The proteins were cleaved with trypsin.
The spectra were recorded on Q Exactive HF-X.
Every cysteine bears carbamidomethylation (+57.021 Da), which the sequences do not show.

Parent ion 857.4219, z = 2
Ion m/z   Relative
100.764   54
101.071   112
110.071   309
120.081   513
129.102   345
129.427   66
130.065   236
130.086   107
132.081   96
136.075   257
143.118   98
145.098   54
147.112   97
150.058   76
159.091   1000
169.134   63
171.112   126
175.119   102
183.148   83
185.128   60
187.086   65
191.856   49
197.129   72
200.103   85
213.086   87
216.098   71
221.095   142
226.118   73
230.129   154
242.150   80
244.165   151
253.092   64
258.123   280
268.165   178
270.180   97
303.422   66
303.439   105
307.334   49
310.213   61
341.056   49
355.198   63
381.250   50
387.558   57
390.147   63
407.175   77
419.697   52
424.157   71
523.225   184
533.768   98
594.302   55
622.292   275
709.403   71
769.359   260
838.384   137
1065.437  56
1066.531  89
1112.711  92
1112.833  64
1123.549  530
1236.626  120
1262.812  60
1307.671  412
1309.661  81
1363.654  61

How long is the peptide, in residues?
Length: 16 residues.

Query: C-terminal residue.
The residue is methionine (M).

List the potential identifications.
HDGNVVFSPLGLAWAM
Confidence in the match: high

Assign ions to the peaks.
110.071 -> immonium H, 120.081 -> immonium F, 143.118 -> LG-CO internal, 150.058 -> y_1, 159.091 -> immonium W, 171.112 -> LG internal, 185.128 -> LA internal, 221.095 -> y_2, 230.129 -> AW-CO internal, 242.150 -> GLA internal, 253.092 -> b_2, 258.123 -> AW internal, 268.165 -> PLG internal, 355.198 -> SPLG internal, 381.250 -> PLGL internal, 407.175 -> y_3, 419.697 -> b_8-H2O²⁺, 424.157 -> b_4, 523.225 -> b_5, 533.768 -> b_10²⁺, 594.302 -> a_6, 622.292 -> b_6, 769.359 -> b_7, 838.384 -> b_8-H2O, 1066.531 -> b_10, 1123.549 -> b_11, 1236.626 -> b_12, 1307.671 -> b_13

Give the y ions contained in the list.
y1, y2 and y3.

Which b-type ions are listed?
b2, b4, b5, b6, b7, b10, b11, b12 and b13.

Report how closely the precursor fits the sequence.
Compared with the calculated m/z (857.4245), the error amounts to -3.0 ppm.

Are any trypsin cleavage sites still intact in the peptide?
None.